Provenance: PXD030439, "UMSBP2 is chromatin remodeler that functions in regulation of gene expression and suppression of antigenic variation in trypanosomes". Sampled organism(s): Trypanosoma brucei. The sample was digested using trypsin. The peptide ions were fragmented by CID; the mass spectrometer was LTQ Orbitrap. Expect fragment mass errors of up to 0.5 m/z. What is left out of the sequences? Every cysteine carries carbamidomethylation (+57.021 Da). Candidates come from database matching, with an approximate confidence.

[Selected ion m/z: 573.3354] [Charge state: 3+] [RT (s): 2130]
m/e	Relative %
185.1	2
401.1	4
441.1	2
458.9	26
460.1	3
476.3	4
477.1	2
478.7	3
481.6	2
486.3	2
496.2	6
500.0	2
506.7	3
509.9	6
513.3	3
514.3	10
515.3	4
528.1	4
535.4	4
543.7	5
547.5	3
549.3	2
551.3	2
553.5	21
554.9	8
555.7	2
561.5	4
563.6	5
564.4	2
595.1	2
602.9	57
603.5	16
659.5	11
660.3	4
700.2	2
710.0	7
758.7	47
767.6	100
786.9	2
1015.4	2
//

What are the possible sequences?
ALDTLVSTAFRPVVTK
Assignment confidence: 99%

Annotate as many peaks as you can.
b2 (185.1), b4 (401.1), a5 (486.3), b5-H2O (496.2), y9²⁺ (509.9), b5 (514.3), b5+i (515.3), y10²⁺ (553.5), y11²⁺ (602.9), y12²⁺ (659.5), y13²⁺ (710.0), y14-H2O²⁺ (758.7), y14²⁺ (767.6)